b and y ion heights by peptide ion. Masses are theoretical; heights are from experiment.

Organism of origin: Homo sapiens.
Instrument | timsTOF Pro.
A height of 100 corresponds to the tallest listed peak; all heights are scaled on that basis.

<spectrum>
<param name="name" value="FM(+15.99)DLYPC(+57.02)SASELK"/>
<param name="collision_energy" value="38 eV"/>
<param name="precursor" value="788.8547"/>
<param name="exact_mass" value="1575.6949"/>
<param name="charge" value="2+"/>
<MZ>260.197 295.111 410.138 476.271 523.222 547.309 634.341 686.285 783.338 794.371 891.424 943.369 1054.487 1101.438 1167.571 1282.598</MZ>
<intensity>26.0 45.1 100.0 14.1 48.1 19.2 44.3 39.2 25.4 6.2 54.9 25.7 10.0 6.2 20.8 12.4</intensity>
<annotation>"y2" "b2" "b3" "y4" "b4" "y5" "y6" "b5" "b6" "y7" "y8" "b7" "y9" "b9" "y10" "y11"</annotation>
</spectrum>

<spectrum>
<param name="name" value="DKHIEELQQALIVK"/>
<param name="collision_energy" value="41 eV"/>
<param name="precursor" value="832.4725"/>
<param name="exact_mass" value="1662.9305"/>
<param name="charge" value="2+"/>
<MZ>246.181 359.265 381.188 472.349 494.272 543.386 623.315 671.445 752.357 799.504 865.441 912.588 993.500 1170.673 1192.596 1283.757 1418.764</MZ>
<intensity>39.8 55.8 54.9 77.9 100.0 69.9 24.8 54.9 83.2 53.1 30.1 48.7 39.8 58.4 43.4 23.9 8.9</intensity>
<annotation>"y2" "y3" "b3" "y4" "b4" "y5" "b5" "y6" "b6" "y7" "b7" "y8" "b8" "y10" "b10" "y11" "b12"</annotation>
</spectrum>

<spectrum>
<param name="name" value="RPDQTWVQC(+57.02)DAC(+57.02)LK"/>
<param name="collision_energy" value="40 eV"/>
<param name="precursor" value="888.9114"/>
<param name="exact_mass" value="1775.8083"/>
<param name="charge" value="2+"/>
<MZ>254.161 260.197 369.188 420.228 491.265 598.294 606.292 766.322 784.374 883.442 894.381 993.449 1011.501 1171.531 1179.529 1286.558 1408.635 1517.626</MZ>
<intensity>33.7 100.0 44.2 50.0 61.6 32.6 59.3 53.5 45.3 47.7 54.6 68.6 30.2 36.0 32.6 23.3 59.3 11.6</intensity>
<annotation>"b2" "y2" "b3" "y3" "y4" "b5" "y5" "y6" "b6" "b7" "y7" "y8" "b8" "b9" "y9" "b10" "y11" "b12"</annotation>
</spectrum>

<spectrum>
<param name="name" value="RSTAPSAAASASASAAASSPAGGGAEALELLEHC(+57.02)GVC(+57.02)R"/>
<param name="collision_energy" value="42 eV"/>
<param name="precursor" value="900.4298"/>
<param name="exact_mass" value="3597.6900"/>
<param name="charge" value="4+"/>
<MZ>335.150 371.696 407.214 416.225 450.730 600.310 608.799 651.270 671.347 742.384 813.421 900.453 917.372 998.472 1030.456 1041.988 1085.504 1143.540 1156.542 1271.095 1272.582 1287.629 1385.666</MZ>
<intensity>41.7 65.0 54.2 42.5 60.0 100.0 49.2 52.5 40.8 12.5 29.2 10.0 60.0 52.5 8.3 21.7 31.7 47.5 46.7 31.7 18.3 23.3 36.7</intensity>
<annotation>"y2" "b8 2+" "b9 2+" "b4" "b10 2+" "b6" "b14 2+" "y5" "b7" "b8" "b9" "b10" "y7" "y19 2+" "y8" "y20 2+" "y21 2+" "y9" "y23 2+" "y26 2+" "y10" "b15" "y11"</annotation>
</spectrum>

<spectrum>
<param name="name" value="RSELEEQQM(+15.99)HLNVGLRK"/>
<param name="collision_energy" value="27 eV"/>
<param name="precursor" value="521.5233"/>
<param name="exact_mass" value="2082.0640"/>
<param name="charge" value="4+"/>
<MZ>373.183 416.298 468.791 473.319 486.267 542.308 572.388 606.338 615.310 670.367 686.431 734.888 744.352 756.349 799.409 799.515 872.411 936.574</MZ>
<intensity>41.2 14.2 14.4 24.5 100.0 15.8 9.6 11.9 40.5 7.3 16.9 28.8 17.4 13.0 17.8 17.8 11.4 10.3</intensity>
<annotation>"b3" "y3" "y8 2+" "y4" "b4" "y9 2+" "y5" "y10 2+" "b5" "y11 2+" "y6" "y12 2+" "b6" "b12 2+" "y13 2+" "y7" "b7" "y8"</annotation>
</spectrum>